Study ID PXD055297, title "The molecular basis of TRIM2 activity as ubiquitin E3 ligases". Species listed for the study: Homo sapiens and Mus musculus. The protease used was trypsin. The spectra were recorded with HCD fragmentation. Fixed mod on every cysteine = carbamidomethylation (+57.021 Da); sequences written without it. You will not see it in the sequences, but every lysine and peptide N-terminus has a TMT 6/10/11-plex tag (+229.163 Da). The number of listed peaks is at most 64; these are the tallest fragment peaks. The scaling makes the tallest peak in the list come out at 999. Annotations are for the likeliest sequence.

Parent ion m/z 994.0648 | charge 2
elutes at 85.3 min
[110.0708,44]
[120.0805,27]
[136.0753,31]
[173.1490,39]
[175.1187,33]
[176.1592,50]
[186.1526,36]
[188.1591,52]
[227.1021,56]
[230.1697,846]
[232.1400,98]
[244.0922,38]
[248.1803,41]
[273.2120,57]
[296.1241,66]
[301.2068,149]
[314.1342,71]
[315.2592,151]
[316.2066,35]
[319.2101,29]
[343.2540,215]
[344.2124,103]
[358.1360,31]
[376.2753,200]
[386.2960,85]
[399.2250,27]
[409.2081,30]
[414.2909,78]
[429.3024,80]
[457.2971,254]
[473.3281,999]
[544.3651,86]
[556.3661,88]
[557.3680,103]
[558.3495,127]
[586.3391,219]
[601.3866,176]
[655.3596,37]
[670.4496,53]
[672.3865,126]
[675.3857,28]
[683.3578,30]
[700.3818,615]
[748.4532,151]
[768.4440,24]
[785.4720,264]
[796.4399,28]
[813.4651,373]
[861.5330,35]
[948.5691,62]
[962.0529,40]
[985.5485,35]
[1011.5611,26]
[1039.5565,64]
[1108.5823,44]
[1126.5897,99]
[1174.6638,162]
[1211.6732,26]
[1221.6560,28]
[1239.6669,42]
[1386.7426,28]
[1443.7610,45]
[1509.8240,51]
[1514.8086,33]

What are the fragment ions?
376.2753 y1 +K, 473.3281 y2 +P, 544.3651 y3 +A, 601.3866 y4 +G, 748.4532 y5 +F, 861.5330 y6 +I, 948.5691 y7 +S, 1174.6638 y9 +PE, 343.2540 b1 +L, 457.2971 b2 +N, 586.3391 b3 +E, 700.3818 b4 +N, 813.4651 b5 +L, 1039.5565 b7 +PE, 1126.5897 b8 +S, 1239.6669 b9 +I, 1386.7426 b10 +F, 1443.7610 b11 +G, 1514.8086 b12 +A, 683.3578 b4-NH3, 796.4399 b5-NH3, 1108.5823 b8-H2O, 1221.6560 b9-H2O, 315.2592 a1, 429.3024 a2, 558.3495 a3, 672.3865 a4, 785.4720 a5, 1011.5611 a7, 1211.6732 a9, 985.5485 prec-NH3 2+, 227.1021 int(PE), 244.0922 int(NE), 296.1241 int(PES-H2O), 314.1342 int(PES), 358.1360 int(NEN), 120.0805 Imm-F, 230.1697 cleaved tag

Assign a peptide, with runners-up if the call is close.
1. LNENLPESIFGAPK (confidence 99%)

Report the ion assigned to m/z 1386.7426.
The ion at m/z 1386.7426 is b10, corresponding to the first 10 residues (LNENLPESIF), charge 1+.

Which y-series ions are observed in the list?
y1, y2, y3, y4, y5, y6, y7 and y9.